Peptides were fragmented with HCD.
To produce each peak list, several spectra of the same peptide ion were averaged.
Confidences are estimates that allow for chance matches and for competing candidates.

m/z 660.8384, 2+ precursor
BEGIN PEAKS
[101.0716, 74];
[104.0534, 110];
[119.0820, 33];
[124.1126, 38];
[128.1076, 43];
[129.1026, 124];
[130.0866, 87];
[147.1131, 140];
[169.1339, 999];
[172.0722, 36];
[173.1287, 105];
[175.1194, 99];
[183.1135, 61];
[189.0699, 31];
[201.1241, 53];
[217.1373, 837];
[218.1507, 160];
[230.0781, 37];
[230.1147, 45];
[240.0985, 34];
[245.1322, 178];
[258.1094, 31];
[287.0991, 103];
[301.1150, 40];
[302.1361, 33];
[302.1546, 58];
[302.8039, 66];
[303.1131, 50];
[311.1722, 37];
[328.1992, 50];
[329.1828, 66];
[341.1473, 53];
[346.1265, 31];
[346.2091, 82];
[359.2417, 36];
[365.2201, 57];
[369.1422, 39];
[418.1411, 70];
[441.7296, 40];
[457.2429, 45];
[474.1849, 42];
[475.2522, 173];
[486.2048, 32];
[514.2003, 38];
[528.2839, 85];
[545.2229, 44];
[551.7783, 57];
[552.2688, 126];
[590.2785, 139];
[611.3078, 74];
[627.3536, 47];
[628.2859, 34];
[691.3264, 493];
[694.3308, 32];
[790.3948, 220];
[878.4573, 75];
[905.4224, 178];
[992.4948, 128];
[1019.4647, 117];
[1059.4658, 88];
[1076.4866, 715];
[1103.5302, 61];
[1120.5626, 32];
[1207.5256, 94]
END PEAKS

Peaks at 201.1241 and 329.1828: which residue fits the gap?
The spacing comes out at 128.0587. That corresponds to glutamine (Q), residue mass 128.0586.

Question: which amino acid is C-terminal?
That is lysine (K).

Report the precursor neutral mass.
In daltons, 1319.662, from (m/z − 1.00728) × 2.

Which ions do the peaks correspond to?
y1 (147.1131), y2 (218.1507), y3 (365.2201), y4 (528.2839), y5 (627.3536), y8 (878.4573), y9 (992.4948), y10 (1120.5626), y11++ (611.3078), b2 (201.1241), b3 (329.1828), b7 (694.3308), b10 (1103.5302), b10++ (552.2688), y1-H2O (129.1026), y1-NH3 (130.0866), b2-H2O (183.1135), b3-H2O (311.1722), a2 (173.1287), Imm-Q (101.0716)

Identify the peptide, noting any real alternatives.
#1 VTQNGGHVYFAK (almost certain)

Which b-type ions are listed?
b2, b3, b7 and b10.

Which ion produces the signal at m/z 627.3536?
For m/z 627.3536, the assignment is y5: the last 5 residues (VYFAK), charge 1+.